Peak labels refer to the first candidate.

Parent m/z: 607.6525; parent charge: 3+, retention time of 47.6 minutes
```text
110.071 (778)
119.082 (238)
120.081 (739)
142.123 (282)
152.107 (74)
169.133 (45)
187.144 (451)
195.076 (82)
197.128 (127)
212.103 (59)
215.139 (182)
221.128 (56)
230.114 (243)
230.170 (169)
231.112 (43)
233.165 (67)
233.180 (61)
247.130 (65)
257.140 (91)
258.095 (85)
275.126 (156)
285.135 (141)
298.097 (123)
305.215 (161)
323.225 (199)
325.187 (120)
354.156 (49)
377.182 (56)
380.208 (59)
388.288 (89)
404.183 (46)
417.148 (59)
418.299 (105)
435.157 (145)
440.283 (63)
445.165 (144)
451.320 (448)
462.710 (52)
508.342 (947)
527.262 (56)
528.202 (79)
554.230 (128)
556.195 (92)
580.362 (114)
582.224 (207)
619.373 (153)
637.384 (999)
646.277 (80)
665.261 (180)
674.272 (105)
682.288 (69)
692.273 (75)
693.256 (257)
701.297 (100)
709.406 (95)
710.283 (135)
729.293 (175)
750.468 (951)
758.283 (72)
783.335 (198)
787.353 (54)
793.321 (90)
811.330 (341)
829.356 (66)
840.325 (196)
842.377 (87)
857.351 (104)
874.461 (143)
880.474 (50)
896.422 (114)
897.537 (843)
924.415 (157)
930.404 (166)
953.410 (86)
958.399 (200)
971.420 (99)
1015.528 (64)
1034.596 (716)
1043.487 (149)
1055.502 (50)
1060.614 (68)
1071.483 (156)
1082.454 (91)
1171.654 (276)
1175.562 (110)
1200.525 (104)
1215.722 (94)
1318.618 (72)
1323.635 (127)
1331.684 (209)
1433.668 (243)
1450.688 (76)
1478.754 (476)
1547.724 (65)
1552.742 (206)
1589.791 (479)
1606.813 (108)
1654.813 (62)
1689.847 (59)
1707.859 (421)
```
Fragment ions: {"451.32": "y(1)", "508.34": "y(2)", "637.38": "y(3)", "750.47": "y(4)", "897.54": "y(5)", "1034.60": "y(6)", "1171.65": "y(7)", "1331.68": "y(8)", "1478.75": "y(9)", "1606.81": "y(10)", "1707.86": "y(11)", "215.14": "b(2)", "787.35": "b(6)", "924.42": "b(7)", "462.71": "b(7)(2+)", "1071.48": "b(8)", "619.37": "y(3)-H2O", "1589.79": "y(10)-NH3", "1689.85": "y(11)-H2O", "197.13": "b(2)-H2O", "325.19": "b(3)-H2O", "187.14": "a(2)", "896.42": "a(7)", "1043.49": "a(8)", "212.10": "internal TQ-H2O", "230.11": "internal TQ", "247.13": "internal HH-CO", "257.14": "internal HF-CO", "275.13": "internal HH", "285.14": "internal HF", "298.10": "internal C(cam)H", "377.18": "internal TQF", "435.16": "internal C(cam)HH", "445.17": "internal FC(cam)H", "527.26": "internal HFLE", "582.22": "internal FC(cam)HH", "110.07": "immonium H", "120.08": "immonium F", "305.22": "tag ion"}
Hits:
1) ITQFC(cam)HHFLEGK(tmtpro): firm, 99%
Molecular formula: C77[13C]7H126N20[15N]2O21S; Calculated mass: 1819.9364 Da; Share of listed intensity explained: 63%; Bonds covered: 11 of 11; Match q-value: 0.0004; Protein match: Protein disulfide-isomerase (P4hb, P04785); Measured neutral mass: 1819.936 Da; Order not fixed by the main ion series: none

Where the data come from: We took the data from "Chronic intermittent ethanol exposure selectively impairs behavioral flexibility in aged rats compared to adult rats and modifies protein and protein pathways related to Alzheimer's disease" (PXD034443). Species sampled: Rattus norvegicus. Conditions of this sample: material: hippocampus; time: young adult (8 weeks old at start); tmt mix: ethanol gavage and water gavage rats; fraction: 4. The proteins had been digested by trypsin. The spectra were recorded on Q Exactive HF.